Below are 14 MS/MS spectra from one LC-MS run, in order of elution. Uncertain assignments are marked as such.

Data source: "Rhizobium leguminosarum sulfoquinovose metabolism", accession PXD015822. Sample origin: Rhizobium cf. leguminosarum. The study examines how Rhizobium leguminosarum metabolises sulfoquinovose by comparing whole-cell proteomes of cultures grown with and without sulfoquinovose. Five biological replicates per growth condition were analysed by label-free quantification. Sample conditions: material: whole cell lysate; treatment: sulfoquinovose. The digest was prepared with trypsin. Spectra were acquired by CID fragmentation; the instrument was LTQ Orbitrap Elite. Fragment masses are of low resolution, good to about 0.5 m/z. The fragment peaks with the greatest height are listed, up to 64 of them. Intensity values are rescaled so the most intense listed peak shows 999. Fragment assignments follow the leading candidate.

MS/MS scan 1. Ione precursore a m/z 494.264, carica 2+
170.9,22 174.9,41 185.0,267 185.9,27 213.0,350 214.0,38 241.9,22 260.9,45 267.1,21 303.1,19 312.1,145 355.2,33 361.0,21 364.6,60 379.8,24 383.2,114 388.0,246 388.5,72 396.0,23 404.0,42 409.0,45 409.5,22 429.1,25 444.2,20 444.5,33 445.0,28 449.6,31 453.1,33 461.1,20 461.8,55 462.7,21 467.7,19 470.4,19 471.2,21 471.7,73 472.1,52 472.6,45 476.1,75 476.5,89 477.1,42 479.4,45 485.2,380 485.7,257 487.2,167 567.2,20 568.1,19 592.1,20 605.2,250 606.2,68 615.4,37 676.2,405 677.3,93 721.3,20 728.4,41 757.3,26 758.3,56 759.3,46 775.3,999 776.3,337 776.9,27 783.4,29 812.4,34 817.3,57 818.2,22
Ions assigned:
605.2	y5
676.2	y6 +A
775.3	y7 +V
388.0	y7++
213.0	b2 +VI
312.1	b3 +V
383.2	b4 +A
757.3	y7-H2O
758.3	y7-NH3
567.2	b6-NH3
185.0	a2
355.2	a4
485.2	precursor-H2O++
606.2	y5 13C
677.3	y6 13C
776.3	y7 13C
Possible peptides:
#1 VIVANSNDR (probable)
Backbone bonds with an ion: 3 of 8

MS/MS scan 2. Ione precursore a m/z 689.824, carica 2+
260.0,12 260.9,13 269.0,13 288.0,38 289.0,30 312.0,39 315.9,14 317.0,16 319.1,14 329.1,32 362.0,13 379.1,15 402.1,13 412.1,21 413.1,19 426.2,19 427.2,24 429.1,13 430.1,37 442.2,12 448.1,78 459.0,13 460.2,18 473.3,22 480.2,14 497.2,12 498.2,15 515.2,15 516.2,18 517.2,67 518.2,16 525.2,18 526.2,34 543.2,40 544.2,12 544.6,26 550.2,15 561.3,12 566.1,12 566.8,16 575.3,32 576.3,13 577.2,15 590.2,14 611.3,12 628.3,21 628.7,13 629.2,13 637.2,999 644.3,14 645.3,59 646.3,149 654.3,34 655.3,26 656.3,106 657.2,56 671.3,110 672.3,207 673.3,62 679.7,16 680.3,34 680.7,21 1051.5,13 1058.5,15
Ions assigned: nothing assigned
Possible peptides: none found

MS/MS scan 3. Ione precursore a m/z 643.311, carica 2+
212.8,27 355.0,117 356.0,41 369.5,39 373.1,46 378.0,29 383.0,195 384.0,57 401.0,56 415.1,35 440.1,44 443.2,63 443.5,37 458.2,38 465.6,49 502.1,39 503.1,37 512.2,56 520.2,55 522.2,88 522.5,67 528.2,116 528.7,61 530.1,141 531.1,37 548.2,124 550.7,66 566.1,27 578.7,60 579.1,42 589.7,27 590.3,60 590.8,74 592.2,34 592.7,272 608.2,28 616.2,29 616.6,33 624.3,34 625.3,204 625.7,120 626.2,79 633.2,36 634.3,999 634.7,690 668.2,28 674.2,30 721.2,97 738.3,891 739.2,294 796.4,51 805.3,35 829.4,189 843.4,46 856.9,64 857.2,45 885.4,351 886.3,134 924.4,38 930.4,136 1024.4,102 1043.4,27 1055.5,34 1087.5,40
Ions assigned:
512.2	y4
738.3	y6 +PE
885.4	y7 +F
1055.5	y9 +GL
528.2	y9++
401.0	b4
548.2	b5 +F
721.2	y6-NH3
530.1	b5-H2O
373.1	a4
383.0	y3 or b4-H2O
634.3	precursor-H2O++
531.1	b5-H2O 13C
739.2	y6 13C
886.3	y7 13C
Possible peptides:
#1 ETGLFPEEHAR (probable)
Backbone bonds with an ion: 4 of 10

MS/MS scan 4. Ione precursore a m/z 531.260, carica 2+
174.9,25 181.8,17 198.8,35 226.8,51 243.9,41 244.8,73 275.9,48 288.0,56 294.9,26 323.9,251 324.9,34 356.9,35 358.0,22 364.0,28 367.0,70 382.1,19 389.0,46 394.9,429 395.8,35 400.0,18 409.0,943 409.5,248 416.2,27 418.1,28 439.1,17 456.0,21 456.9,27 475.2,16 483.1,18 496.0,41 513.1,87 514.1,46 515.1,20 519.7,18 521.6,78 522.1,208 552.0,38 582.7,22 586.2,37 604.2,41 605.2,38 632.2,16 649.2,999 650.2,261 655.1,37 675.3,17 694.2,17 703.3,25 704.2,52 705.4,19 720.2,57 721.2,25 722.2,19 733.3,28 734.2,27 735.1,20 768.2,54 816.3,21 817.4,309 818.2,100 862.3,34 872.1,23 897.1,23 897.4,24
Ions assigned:
275.9	y2 +EK
389.0	y3 +L
552.0	y4 +Y
649.2	y5 +P
720.2	y6 +A
817.4	y7 +P
409.0	y7++
244.8	b2 +ED
226.8	b2-H2O
323.9	b3-H2O
394.9	b4-H2O
655.1	b6-H2O
768.2	b7-H2O
522.1	precursor-H2O++
395.8	b4-H2O 13C
650.2	y5 13C
721.2	y6 13C
818.2	y7 13C
Possible peptides:
#1 EDPAPYLEK (probable)
Backbone bonds with an ion: 6 of 8

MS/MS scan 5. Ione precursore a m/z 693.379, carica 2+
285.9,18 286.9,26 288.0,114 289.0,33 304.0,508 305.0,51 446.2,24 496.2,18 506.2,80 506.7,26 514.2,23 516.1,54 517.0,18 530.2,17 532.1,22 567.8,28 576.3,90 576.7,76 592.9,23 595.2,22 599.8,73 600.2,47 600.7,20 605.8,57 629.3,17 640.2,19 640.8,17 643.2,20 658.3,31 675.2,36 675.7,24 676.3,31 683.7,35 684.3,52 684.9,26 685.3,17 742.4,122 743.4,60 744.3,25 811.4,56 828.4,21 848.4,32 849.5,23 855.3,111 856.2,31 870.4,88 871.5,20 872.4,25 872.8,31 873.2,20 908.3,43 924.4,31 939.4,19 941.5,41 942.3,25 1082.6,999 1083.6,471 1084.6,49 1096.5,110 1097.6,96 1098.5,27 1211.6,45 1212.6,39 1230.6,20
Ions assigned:
516.1	y4
828.4	y7 +GVR
941.5	y8 +L
576.3	y10++ +PL
870.4	b8
1082.6	b10 +PD
1211.6	b11 +E
811.4	y7-NH3
924.4	y8-NH3
304.0	y2 or a3
517.0	y4 13C
871.5	b8 13C
1083.6	b10 13C
1212.6	b11 13C
Possible peptides:
#1 AYPLLGVRPDER (favoured)

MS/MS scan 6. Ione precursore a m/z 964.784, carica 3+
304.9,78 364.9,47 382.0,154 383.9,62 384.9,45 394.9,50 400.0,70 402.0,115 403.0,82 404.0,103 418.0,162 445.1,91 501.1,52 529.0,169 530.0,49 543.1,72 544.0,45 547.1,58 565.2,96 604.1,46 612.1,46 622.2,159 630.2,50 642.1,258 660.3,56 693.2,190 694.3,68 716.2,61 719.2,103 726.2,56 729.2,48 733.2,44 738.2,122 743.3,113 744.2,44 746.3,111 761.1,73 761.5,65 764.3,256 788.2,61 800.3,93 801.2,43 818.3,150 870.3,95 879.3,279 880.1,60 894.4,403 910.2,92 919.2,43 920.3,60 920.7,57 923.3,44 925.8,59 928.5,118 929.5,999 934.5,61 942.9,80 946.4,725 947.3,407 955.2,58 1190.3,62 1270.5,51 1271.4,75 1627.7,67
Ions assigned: nothing assigned
Possible peptides: not identified

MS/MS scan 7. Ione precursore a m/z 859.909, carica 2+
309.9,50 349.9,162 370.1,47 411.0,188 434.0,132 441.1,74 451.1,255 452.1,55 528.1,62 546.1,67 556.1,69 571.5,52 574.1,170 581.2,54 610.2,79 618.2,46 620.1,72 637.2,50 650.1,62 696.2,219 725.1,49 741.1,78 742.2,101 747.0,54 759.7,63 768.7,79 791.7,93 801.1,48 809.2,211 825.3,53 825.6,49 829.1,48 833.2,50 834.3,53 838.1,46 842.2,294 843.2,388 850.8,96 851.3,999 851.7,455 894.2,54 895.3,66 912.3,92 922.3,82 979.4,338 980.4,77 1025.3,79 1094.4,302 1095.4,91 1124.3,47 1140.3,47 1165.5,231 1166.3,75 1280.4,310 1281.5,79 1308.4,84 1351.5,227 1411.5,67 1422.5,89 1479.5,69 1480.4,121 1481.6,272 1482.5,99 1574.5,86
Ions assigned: nothing assigned
Possible peptides: unknown

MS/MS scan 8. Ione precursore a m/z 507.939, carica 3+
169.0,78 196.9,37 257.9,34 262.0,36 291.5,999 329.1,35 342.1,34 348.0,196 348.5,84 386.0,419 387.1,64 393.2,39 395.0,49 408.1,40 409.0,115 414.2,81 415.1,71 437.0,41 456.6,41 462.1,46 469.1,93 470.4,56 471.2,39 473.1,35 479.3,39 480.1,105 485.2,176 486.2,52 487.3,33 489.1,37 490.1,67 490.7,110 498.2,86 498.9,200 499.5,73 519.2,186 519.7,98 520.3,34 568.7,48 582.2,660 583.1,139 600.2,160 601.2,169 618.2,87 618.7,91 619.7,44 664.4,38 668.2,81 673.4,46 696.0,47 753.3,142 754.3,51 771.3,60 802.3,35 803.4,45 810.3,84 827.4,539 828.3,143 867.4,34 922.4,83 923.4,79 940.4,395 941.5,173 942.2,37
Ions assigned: nothing assigned
Possible peptides: none found

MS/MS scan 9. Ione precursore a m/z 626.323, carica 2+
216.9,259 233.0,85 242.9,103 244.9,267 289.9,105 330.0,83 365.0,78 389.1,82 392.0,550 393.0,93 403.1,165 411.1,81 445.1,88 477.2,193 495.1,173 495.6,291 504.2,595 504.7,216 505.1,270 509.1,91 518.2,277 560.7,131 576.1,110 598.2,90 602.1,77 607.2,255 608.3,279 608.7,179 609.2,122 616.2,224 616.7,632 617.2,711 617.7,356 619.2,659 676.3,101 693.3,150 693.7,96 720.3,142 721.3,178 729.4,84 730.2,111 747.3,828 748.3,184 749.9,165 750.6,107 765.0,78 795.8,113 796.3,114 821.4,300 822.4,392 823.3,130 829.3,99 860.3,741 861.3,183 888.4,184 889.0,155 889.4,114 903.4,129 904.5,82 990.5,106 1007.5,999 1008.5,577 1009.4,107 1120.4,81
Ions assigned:
289.9	y2 +DR
403.1	y3 +I
518.2	y4 +D
619.2	y5 +T
747.3	y6 +Q
860.3	y7 +L
1007.5	y8 +F
504.2	y8++
1120.4	y9 +L
560.7	y9++
244.9	b2 +ML
392.0	b3 +F
602.1	y5-NH3
730.2	y6-NH3
365.0	y6-H2O++
616.2	b5-NH3
216.9	a2
477.2	a4
617.2	precursor-H2O++
393.0	b3 13C
748.3	y6 13C
861.3	y7 13C
1008.5	y8 13C
Possible peptides:
#1 MLFLQTDIDR (secure)
Backbone bonds with an ion: 8 of 9

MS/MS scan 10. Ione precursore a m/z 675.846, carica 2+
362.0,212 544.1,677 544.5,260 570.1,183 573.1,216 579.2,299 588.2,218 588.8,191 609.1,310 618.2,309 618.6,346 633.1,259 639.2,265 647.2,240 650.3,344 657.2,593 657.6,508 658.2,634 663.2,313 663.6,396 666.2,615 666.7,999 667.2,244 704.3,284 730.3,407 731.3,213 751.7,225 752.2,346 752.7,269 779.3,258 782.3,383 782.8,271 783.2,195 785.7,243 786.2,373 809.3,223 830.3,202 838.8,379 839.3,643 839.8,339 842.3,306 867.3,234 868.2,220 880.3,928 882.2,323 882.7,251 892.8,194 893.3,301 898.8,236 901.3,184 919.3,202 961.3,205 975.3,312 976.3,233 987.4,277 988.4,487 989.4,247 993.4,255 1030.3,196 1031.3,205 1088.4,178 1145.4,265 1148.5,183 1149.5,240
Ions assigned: nothing assigned
Possible peptides: unassigned

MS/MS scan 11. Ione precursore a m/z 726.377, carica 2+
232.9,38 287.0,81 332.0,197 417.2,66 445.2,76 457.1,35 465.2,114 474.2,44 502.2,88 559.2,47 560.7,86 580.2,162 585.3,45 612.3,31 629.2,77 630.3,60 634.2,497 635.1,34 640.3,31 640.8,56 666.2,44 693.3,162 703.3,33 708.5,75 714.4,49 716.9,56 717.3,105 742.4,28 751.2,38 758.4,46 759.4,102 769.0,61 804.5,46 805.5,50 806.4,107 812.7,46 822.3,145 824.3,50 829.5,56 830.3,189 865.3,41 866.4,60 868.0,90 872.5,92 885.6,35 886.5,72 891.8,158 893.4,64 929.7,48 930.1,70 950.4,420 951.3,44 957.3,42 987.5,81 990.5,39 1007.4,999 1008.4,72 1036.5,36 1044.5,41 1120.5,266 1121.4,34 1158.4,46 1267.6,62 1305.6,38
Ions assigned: nothing assigned
Possible peptides: not identified

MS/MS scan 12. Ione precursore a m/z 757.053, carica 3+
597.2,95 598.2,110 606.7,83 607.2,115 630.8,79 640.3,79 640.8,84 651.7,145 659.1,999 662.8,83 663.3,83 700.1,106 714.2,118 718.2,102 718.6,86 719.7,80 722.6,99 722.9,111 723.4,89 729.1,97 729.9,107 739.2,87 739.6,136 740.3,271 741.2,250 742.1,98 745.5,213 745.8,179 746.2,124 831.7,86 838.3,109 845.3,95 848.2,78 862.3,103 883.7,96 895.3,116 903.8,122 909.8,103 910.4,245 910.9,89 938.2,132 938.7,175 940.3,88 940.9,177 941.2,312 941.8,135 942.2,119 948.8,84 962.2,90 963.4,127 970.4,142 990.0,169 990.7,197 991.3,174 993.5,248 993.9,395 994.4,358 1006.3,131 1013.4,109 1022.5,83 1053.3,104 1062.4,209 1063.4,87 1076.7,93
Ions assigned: nothing assigned
Possible peptides: unassigned

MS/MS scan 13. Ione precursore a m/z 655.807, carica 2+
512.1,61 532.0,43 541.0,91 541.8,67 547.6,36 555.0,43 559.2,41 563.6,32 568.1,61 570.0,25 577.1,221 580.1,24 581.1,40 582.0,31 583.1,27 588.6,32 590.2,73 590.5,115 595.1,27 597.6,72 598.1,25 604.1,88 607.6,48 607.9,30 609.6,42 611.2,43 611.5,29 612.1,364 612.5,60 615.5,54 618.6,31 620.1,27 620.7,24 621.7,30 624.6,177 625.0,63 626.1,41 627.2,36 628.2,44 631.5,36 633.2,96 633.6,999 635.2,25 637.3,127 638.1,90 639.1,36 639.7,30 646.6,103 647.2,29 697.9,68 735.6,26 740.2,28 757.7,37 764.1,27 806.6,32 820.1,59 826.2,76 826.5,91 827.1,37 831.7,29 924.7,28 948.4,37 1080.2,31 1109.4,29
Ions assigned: nothing assigned
Possible peptides: unidentified

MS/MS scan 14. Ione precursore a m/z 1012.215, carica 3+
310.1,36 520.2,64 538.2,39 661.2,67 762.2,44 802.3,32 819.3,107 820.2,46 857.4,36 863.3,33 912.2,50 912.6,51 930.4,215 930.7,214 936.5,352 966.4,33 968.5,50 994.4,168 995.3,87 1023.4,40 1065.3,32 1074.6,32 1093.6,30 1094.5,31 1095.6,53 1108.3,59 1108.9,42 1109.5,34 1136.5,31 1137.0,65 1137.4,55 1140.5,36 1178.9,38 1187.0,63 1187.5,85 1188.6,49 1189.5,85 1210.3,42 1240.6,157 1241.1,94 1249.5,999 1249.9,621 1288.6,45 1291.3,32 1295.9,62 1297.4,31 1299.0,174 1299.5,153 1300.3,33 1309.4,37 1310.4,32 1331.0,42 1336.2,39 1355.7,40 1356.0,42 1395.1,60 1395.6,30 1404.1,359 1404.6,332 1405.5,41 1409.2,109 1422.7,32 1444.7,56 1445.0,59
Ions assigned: nothing assigned
Possible peptides: no reliable match